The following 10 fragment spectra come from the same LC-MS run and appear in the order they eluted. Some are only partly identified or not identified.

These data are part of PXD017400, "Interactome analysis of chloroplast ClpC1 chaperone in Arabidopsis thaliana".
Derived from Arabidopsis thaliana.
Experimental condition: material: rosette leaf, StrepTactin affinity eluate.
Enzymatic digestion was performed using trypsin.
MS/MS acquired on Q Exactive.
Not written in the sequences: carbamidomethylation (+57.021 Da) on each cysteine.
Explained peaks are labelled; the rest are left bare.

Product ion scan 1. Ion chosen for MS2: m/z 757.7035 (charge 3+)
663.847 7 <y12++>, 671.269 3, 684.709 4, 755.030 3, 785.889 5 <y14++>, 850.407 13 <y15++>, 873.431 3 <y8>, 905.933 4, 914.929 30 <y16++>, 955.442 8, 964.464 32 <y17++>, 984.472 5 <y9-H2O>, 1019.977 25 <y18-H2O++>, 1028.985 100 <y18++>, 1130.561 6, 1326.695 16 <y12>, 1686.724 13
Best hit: TIEVEEDEPVKEGEEGEPKK
Reliability: highly likely
Could also be: none
Error: +3.7 ppm
Residues the ladder does not order: T1-I2, D7-E8, P9-E12, G13-K20

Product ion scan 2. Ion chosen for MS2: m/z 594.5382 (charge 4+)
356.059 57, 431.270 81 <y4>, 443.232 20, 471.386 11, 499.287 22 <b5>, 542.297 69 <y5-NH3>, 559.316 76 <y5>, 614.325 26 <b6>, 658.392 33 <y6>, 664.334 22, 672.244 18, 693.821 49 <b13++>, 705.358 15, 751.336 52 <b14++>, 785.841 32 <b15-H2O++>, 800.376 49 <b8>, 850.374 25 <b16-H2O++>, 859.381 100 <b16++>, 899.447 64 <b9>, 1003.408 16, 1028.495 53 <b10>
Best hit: KGELADGEVEKDDDSEVQIGNK
Reliability: highly likely
Could also be: none
Error: +4.2 ppm
Residues the ladder does not order: K1-A5, G7-E8, K11-D13, S15-E16, I19-K22

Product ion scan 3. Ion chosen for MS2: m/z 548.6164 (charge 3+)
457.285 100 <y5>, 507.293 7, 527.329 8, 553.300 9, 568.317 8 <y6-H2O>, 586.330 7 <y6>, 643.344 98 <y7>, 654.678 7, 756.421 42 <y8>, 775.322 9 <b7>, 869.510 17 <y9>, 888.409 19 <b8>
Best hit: M(+15.99)TESNPVIIGEPGVGK
Reliability: highly likely
Could also be: none
Error: +2.3 ppm
Residues the ladder does not order: M1-V7, P12-K16

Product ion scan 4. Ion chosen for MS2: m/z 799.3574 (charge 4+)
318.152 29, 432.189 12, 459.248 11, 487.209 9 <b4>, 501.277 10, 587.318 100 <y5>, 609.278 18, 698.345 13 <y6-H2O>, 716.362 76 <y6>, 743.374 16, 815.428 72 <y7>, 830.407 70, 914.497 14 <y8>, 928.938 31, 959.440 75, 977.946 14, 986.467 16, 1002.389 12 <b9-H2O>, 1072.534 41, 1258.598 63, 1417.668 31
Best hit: VEEEEESSTVNEGDDKSGETEVVEPSEVR
Reliability: about even
Could also be: none

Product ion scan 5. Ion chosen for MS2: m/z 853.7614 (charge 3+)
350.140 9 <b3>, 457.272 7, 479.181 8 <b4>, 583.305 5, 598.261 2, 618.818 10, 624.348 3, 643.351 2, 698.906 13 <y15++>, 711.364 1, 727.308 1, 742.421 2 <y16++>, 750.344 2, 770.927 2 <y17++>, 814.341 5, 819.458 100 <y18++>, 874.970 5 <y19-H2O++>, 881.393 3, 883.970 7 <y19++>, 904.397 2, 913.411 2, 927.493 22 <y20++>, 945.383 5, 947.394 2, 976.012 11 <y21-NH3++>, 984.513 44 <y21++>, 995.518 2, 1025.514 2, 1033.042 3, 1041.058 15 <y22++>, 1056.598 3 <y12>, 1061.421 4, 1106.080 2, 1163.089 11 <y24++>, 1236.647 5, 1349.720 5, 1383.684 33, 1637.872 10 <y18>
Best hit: SFDELNSEPGSPSRPGTSIGAAIAAK
Reliability: highly likely
Could also be: none
Error: +0.4 ppm
Residues the ladder does not order: S1-F2, P12-R14, P15-K26

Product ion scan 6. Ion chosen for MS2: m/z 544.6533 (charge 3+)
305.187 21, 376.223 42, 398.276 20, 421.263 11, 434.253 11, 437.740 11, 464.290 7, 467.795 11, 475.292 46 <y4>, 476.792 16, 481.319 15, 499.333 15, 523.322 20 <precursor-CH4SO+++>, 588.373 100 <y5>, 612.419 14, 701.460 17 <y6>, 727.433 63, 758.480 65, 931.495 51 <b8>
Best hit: M(+15.99)KKSIETPLLLNTK
Reliability: about even
Could also be: none

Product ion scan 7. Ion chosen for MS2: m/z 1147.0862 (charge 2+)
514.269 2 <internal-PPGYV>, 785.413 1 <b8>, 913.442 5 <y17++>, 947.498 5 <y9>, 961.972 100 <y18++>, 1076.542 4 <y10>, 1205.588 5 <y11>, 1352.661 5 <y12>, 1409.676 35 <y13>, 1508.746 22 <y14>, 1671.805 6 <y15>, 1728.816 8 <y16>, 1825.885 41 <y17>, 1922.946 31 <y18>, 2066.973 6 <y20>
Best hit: LIGSPPGYVGFEEGGMLTEAIR
Reliability: almost certain
Could also be: none
Error: +5.2 ppm
Residues the ladder does not order: G3-S4, G14-R22

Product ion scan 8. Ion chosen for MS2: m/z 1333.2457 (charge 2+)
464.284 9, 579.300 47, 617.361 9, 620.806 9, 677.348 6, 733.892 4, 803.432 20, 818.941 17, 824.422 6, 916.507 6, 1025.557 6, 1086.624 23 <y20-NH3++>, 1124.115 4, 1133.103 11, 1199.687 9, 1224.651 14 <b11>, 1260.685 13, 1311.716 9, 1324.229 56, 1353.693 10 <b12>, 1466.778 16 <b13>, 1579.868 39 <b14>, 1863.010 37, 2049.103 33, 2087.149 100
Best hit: VDVYSFGVILMELLTGRKALDVAR
Reliability: about even
Could also be: none

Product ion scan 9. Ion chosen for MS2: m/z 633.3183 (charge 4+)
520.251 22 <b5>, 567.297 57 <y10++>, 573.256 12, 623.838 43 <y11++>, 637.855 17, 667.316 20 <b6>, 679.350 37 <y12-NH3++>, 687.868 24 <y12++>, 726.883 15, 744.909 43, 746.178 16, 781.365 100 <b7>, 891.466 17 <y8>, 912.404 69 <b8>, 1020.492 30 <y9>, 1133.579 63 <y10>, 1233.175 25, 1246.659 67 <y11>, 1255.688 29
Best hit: AHPDVFNMMLQILEDGRLTDSK
Reliability: highly likely
Could also be: none
Error: +3.4 ppm
Residues the ladder does not order: A1-V5, M9-L10, D15-K22

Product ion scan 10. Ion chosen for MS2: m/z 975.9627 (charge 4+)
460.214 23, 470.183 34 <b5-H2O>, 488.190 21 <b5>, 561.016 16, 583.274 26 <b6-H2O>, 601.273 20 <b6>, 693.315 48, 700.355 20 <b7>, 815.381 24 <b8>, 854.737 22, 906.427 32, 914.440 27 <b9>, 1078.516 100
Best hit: EGDSVIVDVDAEGNVTVLNGGSGTPTTSLEEQEDSLPVA
Reliability: about even
Could also be: none